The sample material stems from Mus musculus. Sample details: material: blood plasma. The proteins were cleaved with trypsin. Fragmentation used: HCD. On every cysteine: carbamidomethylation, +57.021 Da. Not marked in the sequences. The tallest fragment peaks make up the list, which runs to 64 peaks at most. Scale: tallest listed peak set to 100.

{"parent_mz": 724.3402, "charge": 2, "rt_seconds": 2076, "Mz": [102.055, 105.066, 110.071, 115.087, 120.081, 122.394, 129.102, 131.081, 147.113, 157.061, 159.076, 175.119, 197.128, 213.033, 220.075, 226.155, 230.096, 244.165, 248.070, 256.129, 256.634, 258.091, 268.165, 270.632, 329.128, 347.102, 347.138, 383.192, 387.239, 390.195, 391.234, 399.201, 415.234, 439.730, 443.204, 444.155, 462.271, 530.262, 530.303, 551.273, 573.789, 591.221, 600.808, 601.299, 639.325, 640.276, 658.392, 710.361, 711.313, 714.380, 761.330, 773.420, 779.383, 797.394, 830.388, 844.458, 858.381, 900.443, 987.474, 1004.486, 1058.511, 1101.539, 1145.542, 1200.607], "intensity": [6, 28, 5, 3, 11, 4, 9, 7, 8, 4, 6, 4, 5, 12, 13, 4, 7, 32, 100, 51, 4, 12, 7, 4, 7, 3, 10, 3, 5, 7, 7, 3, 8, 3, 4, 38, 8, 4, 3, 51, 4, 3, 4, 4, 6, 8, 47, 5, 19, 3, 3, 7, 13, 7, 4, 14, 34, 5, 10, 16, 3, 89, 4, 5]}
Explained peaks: y1 = 147.11; y2 = 244.17; y3 = 391.23; y4 = 462.27; y6 = 658.39; y7 = 773.42; y8 = 844.46; y9 = 1004.49; y10 = 1101.54; y10^2 = 551.27; y11 = 1200.61; y11^2 = 600.81; b2 = 248.07; b3 = 347.14; y1-H2O = 129.10; y2-H2O = 226.16; b3-H2O = 329.13; a2 = 220.08; internal-VP = 197.13; internal-PC-CO = 230.10; internal-PC = 258.09; internal-PVA = 268.17; internal-CAD = 347.10; internal-ADPV = 383.19; internal-PVAF = 415.23; internal-PCAD = 444.16; internal-PCADPV = 640.28; F immonium = 120.08
Likeliest peptide: SCVPCADPVAFPK
Estimated confidence: 99%
Modifications: only the fixed ones
Error: +1.6 ppm
Intensity explained: 64%
Specificity: one end was not made by the enzyme